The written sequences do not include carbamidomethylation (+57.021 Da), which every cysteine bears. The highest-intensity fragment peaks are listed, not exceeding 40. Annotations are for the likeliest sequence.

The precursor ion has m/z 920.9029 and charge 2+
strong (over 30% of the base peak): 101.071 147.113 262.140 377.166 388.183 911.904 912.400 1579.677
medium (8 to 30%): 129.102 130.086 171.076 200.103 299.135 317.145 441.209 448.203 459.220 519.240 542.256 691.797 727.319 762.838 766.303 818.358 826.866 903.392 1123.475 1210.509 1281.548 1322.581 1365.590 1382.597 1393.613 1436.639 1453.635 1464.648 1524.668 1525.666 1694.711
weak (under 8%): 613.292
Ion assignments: 147.113 is y1 +K | 262.140 is y2 +D | 377.166 is y3 +D | 448.203 is y4 +A | 519.240 is y5 +A | 766.303 is y7 +SC | 1123.475 is y10 +SRN | 1210.509 is y11 +S | 1281.548 is y12 +A | 1382.597 is y13 +T | 691.797 is y13 2+ | 1453.635 is y14 +A | 727.319 is y14 2+ | 1524.668 is y15 +A | 762.838 is y15 2+ | 826.866 is y16 2+ +Q | 317.145 is b3 +STQ | 388.183 is b4 +A | 459.220 is b5 +A | 1322.581 is b13 | 1393.613 is b14 +A | 1464.648 is b15 +A | 1579.677 is b16 +D | 1694.711 is b17 +D | 129.102 is y1-H2O | 130.086 is y1-NH3 | 818.358 is y16-NH3 2+ | 171.076 is b2-H2O | 299.135 is b3-H2O | 441.209 is b5-H2O | 542.256 is b6-H2O | 613.292 is b7-H2O | 911.904 is prec-H2O 2+ | 912.400 is prec-NH3 2+ | 200.103 is internal-QA | 101.071 is immonium Q | 1525.666 is y15 13C
Best hit: STQAATASSRNSCAADDK
ID confidence: 90%
Monoisotopic mass: 1839.8017 Da; From protein: Glycine amidinotransferase, mitochondrial (GATM, P50440); Location: 38-55; Residues the ladder does not order: S1-T2, S9-N11, S12-C13

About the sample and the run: Material from Homo sapiens was analysed. Precursors were fragmented using HCD.